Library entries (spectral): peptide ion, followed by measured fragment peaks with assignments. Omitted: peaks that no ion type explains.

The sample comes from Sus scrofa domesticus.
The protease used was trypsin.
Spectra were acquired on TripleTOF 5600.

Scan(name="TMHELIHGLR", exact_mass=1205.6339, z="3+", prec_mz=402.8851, peaks=[(110.071,9,"imm H"),(175.119,2,"y1"),(205.102,8,"a2"),(233.095,2,"b2"),(325.525,12,"y8³⁺"),(328.196,1,"y3-NH3"),(345.226,15,"y3"),(362.185,4,"int. HEL-H2O"),(370.152,3,"b3"),(380.193,4,"int. HEL"),(398.150,1,"int. MHE"),(410.247,2,"y7-H2O²⁺"),(431.715,1,"b7²⁺"),(479.272,1,"y8-NH3²⁺"),(482.286,20,"y4"),(493.278,3,"int. HELI"),(499.199,3,"b4"),(584.282,1,"a5"),(595.370,7,"y5"),(612.281,6,"b5"),(708.450,13,"y6"),(725.370,3,"b6"),(837.494,3,"y7"),(974.553,31,"y8"),(1105.604,3,"y9"),(1206.648,100,"prec")])
Certainty: very strong, 99%

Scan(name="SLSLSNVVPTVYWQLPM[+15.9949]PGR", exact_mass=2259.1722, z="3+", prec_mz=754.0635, peaks=[(136.077,10,"imm Y"),(173.126,8,"a2"),(201.120,8,"b2"),(270.147,16,"b3-H2O"),(287.140,9,"y5²⁺"),(288.154,10,"b3"),(312.167,10,"y3-NH3"),(329.195,22,"y3"),(573.280,100,"y5"),(584.306,8,"b6-H2O"),(683.385,8,"b7-H2O"),(684.351,11,"b7-NH3"),(686.366,24,"y6"),(701.388,16,"b7"),(730.880,12,"y12²⁺"),(783.435,12,"b8-NH3"),(800.465,7,"b8"),(814.426,32,"y7"),(936.509,22,"y8-CH4SO"),(1079.610,8,"b11-H2O"),(1099.561,5,"y9-CH4SO"),(1163.554,12,"y9"),(1260.669,14,"b12"),(1396.733,5,"y12-CH4SO"),(1460.719,18,"y12")])
Certainty: very strong, 99%

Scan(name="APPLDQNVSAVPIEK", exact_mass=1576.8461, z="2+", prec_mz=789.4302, peaks=[(102.055,8,"imm E"),(129.101,22,"y1-H2O"),(141.100,30,"a2"),(169.097,8,"b2"),(211.146,8,"int. PL"),(258.144,20,"y2-H2O"),(340.189,8,"int. PIE"),(423.221,20,"int. PPLD"),(486.293,82,"y4"),(494.263,10,"b5"),(705.379,15,"y13²⁺"),(743.423,35,"y7"),(753.912,60,"y14²⁺"),(842.505,18,"y8"),(922.470,15,"b9"),(956.531,15,"y9"),(993.490,10,"b10"),(1067.552,14,"y10-NH3"),(1084.592,10,"y10"),(1092.560,28,"b11"),(1199.622,28,"y11"),(1409.773,100,"y13")])
Certainty: very strong, 99%

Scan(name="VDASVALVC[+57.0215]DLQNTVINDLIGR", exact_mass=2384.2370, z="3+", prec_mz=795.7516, peaks=[(133.042,4,"imm C(cam)"),(175.122,3,"y1"),(187.108,6,"a2"),(215.103,8,"b2"),(232.139,19,"y2"),(258.145,13,"a3"),(276.066,20,"int. C[+57.0215]D"),(286.137,11,"b3"),(329.184,6,"int. ASVA"),(355.165,10,"b4-H2O"),(373.171,12,"b4"),(375.134,10,"int. VC[+57.0215]D"),(389.150,10,"int. C[+57.0215]DL"),(428.253,8,"int. NTVI"),(443.228,8,"int. QNTV"),(454.229,20,"b5-H2O"),(458.306,13,"y4"),(517.205,9,"int. C[+57.0215]DLQ"),(525.261,5,"b6-H2O"),(543.286,13,"b6"),(573.337,13,"y5"),(656.362,14,"b7"),(687.376,44,"y6"),(737.404,6,"b8-H2O"),(800.462,100,"y7"),(865.451,4,"y15²⁺"),(899.524,41,"y8"),(1000.573,14,"y9"),(1030.490,5,"b10"),(1096.625,4,"y10-H2O"),(1097.586,14,"y10-NH3"),(1114.617,39,"y10"),(1225.657,9,"y11-NH3"),(1242.679,13,"y11"),(1453.758,4,"y13-NH3"),(1470.796,6,"y13"),(1630.810,6,"y14")])
Certainty: very strong, 99%